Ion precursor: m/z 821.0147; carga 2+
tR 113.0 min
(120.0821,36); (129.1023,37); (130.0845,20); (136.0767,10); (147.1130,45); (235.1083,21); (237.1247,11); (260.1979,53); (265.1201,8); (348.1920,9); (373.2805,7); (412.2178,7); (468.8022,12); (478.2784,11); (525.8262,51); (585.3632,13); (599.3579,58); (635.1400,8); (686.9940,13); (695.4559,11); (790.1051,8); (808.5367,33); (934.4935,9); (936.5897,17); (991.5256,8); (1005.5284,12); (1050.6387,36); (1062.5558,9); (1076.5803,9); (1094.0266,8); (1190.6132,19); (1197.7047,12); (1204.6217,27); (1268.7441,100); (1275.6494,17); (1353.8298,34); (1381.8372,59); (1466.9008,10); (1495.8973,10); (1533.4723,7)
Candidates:
- VLRVNLIQNFAIIK - 99%
Monoisotopic mass: 1640.0137 Da
Intensity explained: 70%
Backbone bonds with an ion: 8 of 13
From protein: KOW domain-containing protein (GSPATT00023145001, A0E3V5)
Taxon: Paramecium tetraurelia
Neutral mass: 1640.015 Da
Peak assignments:
147.1130 → y1
260.1979 → y2
373.2805 → y3
695.4559 → b6
808.5367 → b7
936.5897 → b8
468.8022 → b8²⁺
1050.6387 → b9
525.8262 → b9²⁺
1197.7047 → b10
599.3579 → b10²⁺
1268.7441 → b11
1381.8372 → b12
129.1023 → y1-H2O
130.0845 → y1-NH3
1353.8298 → a12
120.0821 → Imm-F

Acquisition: Species: Paramecium tetraurelia. Experimental condition: material: whole-cell extract; time: beginning of sexual cycle (meiosis); medium: WGP medium, then starved; extract: anti-FLAG immunoprecipitate. Peptides were generated by digestion with trypsin. What were the spectra measured on? Q Exactive.